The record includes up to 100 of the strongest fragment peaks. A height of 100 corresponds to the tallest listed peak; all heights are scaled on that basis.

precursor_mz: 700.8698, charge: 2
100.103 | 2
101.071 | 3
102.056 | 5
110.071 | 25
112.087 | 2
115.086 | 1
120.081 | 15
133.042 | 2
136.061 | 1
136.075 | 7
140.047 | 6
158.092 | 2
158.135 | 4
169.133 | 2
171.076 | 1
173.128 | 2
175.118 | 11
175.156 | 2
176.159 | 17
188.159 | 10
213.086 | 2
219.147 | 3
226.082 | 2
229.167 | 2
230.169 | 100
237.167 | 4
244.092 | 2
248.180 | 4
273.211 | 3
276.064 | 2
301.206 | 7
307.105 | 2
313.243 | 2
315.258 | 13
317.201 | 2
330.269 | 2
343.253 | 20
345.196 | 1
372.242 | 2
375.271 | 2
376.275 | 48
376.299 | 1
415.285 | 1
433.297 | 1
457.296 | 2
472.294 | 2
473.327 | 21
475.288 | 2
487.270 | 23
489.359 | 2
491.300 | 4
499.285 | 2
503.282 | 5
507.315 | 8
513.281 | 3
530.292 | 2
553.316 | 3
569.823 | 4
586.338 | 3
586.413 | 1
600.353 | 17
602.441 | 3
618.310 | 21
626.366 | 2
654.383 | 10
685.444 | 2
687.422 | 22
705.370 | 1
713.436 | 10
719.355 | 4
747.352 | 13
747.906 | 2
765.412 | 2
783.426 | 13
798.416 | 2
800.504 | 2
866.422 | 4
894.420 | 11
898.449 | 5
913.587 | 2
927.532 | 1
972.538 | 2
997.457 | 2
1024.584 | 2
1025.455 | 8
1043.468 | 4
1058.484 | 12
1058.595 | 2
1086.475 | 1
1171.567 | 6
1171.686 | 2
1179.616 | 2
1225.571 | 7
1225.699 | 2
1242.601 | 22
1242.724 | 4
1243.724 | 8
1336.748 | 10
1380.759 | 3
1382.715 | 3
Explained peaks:
* 376.275 = y1 +K[+229.1629]
* 507.315 = y2 +M
* 654.383 = y3 +F
* 783.426 = y4 +E
* 898.449 = y5 +D
* 1058.484 = y6 +C[+57.0215]
* 343.253 = b1 +[+229.1629]-L
* 503.282 = b2 +C[+57.0215]
* 618.310 = b3 +D
* 747.352 = b4 +E
* 894.420 = b5 +F
* 1025.455 = b6 +M
* 765.412 = y4-H2O
* 315.258 = a1
* 475.288 = a2
* 719.355 = a4
* 866.422 = a5
* 102.056 = immonium E
* 120.081 = immonium F
* 133.042 = immonium C(cam)
* 230.169 = cleaved tag
Proposed sequence: [+229.1629]-LC[+57.0215]DEFMK[+229.1629] - 0.99
Mods: a TMT 6/10/11-plex tag on the N-terminus, carbamidomethylation on C2 and a TMT 6/10/11-plex tag on K7
Formula: C56[13C]8H103N11[15N]2O17S2
Precursor error: +0.4 ppm
Explained intensity: 47%

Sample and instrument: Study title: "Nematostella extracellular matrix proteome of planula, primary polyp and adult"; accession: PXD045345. Species: Nematostella vectensis. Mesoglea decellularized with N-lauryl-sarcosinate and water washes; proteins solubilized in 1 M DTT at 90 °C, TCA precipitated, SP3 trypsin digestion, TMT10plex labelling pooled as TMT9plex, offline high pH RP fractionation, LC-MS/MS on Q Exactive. Sample details: material: decellularized mesoglea (extracellular matrix). The enzyme used for digestion was trypsin. Acquisition was done on Q Exactive.